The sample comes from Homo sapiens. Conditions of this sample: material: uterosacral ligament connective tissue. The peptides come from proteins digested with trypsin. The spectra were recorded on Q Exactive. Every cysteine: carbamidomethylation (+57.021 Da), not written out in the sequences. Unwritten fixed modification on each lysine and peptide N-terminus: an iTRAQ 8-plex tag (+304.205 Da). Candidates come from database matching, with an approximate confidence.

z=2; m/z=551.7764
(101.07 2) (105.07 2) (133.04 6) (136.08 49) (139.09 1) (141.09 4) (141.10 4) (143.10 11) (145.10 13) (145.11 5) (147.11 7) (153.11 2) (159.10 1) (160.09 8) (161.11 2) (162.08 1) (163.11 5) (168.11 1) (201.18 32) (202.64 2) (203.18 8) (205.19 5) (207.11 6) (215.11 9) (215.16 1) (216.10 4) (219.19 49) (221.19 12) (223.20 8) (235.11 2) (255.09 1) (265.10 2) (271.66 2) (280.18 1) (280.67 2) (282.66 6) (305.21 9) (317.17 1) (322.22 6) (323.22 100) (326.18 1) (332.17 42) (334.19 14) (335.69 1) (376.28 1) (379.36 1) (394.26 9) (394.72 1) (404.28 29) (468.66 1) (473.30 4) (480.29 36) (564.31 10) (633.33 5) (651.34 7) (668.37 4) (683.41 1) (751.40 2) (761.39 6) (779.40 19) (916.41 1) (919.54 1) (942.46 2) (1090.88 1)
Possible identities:
1) VCSQYAA [fairly high]
Theoretical neutral mass: 1101.5431 Da | Explained intensity: 25% | Backbone bonds with an ion: 5 of 6 | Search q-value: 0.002 | Taxon: Homo sapiens | Measured neutral mass: 1101.538 Da | Cleavage: one end was not made by the enzyme
Ion assignments:
404.28 → b1
564.31 → b2
651.34 → b3
779.40 → b4
942.46 → b5
633.33 → b3-H2O
761.39 → b4-H2O
376.28 → a1
751.40 → a4
101.07 → imm(Q)
133.04 → imm(C(cam))
136.08 → imm(Y)
305.21 → whole tag